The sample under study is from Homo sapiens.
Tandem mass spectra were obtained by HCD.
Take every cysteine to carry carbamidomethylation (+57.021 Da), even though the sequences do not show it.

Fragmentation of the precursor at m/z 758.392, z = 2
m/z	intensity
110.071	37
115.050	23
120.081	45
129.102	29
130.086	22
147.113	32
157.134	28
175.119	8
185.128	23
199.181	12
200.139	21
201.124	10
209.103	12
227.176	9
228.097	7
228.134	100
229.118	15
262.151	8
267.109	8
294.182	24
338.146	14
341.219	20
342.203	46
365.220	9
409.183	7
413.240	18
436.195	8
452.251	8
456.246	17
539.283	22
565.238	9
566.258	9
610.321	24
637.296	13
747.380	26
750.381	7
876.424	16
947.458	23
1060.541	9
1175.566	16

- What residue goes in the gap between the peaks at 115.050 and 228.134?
  Measured gap 113.084 versus residue mass 113.084: a match to leucine or isoleucine (L/I).

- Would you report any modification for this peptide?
  Modified: yes (carbamylation on the N-terminus).

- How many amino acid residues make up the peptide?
  A total of 14 residues.

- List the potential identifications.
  {"[+43.0058]-ALLDLAEHASSAFK": 0.99}

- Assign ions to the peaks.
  {"H immonium": 110.07, "b1": 115.05, "F immonium": 120.08, "y1-H2O": 129.10, "y1-NH3": 130.09, "y1": 147.11, "int. LA-CO": 157.13, "int. LA": 185.13, "int. LL-CO": 199.18, "a2": 200.14, "int. LD-CO": 201.12, "int. HA": 209.10, "int. LL": 227.18, "b2": 228.13, "int. LD": 229.12, "int. EH": 267.11, "y2": 294.18, "int. AEH": 338.15, "b3": 341.22, "int. LLD": 342.20, "y3": 365.22, "int. AEHA": 409.18, "int. LDLA": 413.24, "y4": 452.25, "b4": 456.25, "y5": 539.28, "y6": 610.32, "y7": 747.38, "y8": 876.42, "y9": 947.46, "y10": 1060.54, "y11": 1175.57}

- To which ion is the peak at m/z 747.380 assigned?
  mz=747.380; ion=y7; description=the last 7 residues (HASSAFK), charge 1+